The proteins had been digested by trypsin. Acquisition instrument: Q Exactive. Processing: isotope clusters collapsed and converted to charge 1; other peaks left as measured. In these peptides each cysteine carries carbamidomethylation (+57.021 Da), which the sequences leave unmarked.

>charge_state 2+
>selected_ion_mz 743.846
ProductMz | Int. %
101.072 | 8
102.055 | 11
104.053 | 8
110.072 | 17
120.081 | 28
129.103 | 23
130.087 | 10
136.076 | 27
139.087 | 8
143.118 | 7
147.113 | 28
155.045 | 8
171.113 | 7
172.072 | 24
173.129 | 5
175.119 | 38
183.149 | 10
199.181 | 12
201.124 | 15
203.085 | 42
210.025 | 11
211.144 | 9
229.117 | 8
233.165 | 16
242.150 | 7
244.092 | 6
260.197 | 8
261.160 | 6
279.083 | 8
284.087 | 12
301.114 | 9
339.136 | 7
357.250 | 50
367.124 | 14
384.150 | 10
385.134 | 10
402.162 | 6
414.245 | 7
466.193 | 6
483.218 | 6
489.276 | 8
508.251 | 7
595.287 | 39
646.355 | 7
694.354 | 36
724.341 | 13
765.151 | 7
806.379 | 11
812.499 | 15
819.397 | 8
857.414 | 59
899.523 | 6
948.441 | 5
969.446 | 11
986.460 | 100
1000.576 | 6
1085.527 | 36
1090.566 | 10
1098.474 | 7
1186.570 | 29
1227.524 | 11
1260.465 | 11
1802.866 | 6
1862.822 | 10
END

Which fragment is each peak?
y1 +R 175.119, y4 +FAD 508.251, y5 +S 595.287, y6 +V 694.354, y7 +Y 857.414, y8 +E 986.460, y9 +V 1085.527, y10 +T 1186.570, b2 +GN 172.072, b3 +E 301.114, b4 +T 402.162, b2-NH3 155.045, b3-NH3 284.087, b4-H2O 384.150, b4-NH3 385.134, b5-H2O 483.218, int(TV-CO) 173.129, int(TV) 201.124, int(VE) 229.117, int(NE) 244.092, imm E 102.055, imm F 120.081, imm Y 136.076

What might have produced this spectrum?
GNETVEYVSFADR [secure, 99%]

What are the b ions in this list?
b2, b3 and b4.

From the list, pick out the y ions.
y1, y4, y5, y6, y7, y8, y9 and y10.

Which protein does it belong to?
Protein transport protein SEC23 (Tb10.6k15.2840, Q38AJ0), residues 112 to 124.